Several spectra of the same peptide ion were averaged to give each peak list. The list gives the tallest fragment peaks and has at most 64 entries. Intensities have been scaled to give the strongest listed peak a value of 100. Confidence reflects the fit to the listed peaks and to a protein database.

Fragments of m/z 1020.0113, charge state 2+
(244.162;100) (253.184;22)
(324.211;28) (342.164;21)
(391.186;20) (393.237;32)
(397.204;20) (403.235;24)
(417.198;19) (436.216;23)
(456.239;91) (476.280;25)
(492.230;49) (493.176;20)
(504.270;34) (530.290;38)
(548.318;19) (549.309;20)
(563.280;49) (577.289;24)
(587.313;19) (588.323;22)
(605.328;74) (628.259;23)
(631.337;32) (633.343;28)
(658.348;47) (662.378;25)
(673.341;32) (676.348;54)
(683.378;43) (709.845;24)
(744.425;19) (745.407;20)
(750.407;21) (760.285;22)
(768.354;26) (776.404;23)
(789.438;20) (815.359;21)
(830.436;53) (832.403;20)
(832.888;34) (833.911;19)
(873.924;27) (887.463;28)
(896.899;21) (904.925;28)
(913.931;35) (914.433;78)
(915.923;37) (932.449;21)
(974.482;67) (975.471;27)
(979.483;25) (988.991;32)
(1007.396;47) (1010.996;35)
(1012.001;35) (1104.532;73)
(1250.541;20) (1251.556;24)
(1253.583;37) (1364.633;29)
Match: LVYQTALM[+15.9949]ESGFNLPDPK - 0.99
Monoisotopic mass: 2038.0081 Da
Annotated peaks: y2 at 244.162 | y4 at 456.239 | b5 at 605.328 | y9 at 974.482 | b6 at 676.348 | y7 at 830.436 | b6-18 at 658.348 | y6 at 683.378 | prec-18^2 at 1010.996 | y16^2 at 913.931 | b4 at 504.270 | y12-18^2 at 673.341 | y8 at 887.463 | y16-18^2 at 904.925 | y9 isotope at 975.471 | y14^2 at 768.354 | a4 at 476.280 | y11 isotope at 1251.556 | b5-17 at 588.323 | y3-17 at 342.164 | internal VYQ at 391.186 | y15^2 at 832.403 | y11 at 1250.541 | b7 at 789.438 | b5-18 at 587.313

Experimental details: This sample is of Zea mays origin. Peptide fragmentation: CID.